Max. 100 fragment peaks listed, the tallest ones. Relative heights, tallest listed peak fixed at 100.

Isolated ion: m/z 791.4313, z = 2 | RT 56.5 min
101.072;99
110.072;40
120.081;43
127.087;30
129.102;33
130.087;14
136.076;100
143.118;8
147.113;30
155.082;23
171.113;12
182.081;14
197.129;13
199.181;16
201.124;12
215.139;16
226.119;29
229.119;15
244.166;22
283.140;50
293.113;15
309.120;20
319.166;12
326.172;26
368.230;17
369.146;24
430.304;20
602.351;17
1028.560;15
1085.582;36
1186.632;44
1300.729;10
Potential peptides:
1) GPQITGPSLEGDLGLK, secure
Molecular formula: C69H116N18O24
Explained intensity: 47%
Cleavages seen: 8 of 15
From protein: AHNAK nucleoprotein (AHNAK, A0A3Q2HJF2)
Measured neutral mass: 1580.848 Da
Order taken from the database: G1-P2, P7-E10, G11-D12, L13-L15
Annotation:
y1 147.113
y4 430.304
y6 602.351
y10 1028.560
y11 1085.582
y12 1186.632
b2 155.082
b3 283.140
y1-H2O 129.102
y1-NH3 130.087
a2 127.087
Q immonium 101.072

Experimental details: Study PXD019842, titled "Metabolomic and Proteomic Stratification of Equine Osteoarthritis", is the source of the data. Derived from Equus caballus. Experimental condition: material: synovial fluid; extract: ProteoMiner depleted. For digestion, trypsin was used. Acquisition instrument: Q Exactive.